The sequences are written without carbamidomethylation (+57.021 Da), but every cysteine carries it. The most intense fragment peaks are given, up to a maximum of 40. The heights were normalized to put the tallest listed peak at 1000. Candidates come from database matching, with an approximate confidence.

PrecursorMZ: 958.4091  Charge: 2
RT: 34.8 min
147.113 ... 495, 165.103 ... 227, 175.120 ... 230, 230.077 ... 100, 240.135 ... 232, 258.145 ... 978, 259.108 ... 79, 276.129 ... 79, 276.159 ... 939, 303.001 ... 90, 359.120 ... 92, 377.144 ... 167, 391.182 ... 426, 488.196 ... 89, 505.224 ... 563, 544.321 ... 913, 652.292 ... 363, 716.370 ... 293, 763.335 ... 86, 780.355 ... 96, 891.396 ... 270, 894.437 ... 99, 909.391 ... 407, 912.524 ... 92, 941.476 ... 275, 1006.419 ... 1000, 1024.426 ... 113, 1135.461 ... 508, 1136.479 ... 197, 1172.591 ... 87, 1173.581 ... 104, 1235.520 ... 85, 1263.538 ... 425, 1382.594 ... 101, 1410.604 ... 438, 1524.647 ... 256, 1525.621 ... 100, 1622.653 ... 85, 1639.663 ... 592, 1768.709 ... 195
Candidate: FQNDRTEDEQFNDEK with an M+1 precursor (highly likely)
Modified residues: none; Chemical formula: C79H115N23O33; Protein match: Calcium-binding protein 39 (CAB39, Q9Y376); Protein's organism: Homo sapiens; Residues the ladder does not order: F1-N3, D4-E7
Fragment annotation:
- y1, 147.113
- y2, 276.159
- y3, 391.182
- y4, 505.224
- y5, 652.292
- y6, 780.355
- y7, 909.391
- y8, 1024.426
- y12, 1525.621
- y12^2, 763.335
- b7, 891.396
- b8, 1006.419
- b9, 1135.461
- b10, 1263.538
- b11, 1410.604
- b12, 1524.647
- b13, 1639.663
- b14, 1768.709
- y2-H2O, 258.145
- y4-NH3, 488.196
- b2-NH3, 259.108
- b13-NH3, 1622.653
- a11, 1382.594
- internal-ND, 230.077
- internal-NDE, 359.120
- internal-FND, 377.144

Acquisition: Source organism: Homo sapiens. Sample details: material: cell line; strain: COV318. Protease used: trypsin. The experiment used HCD for fragmentation.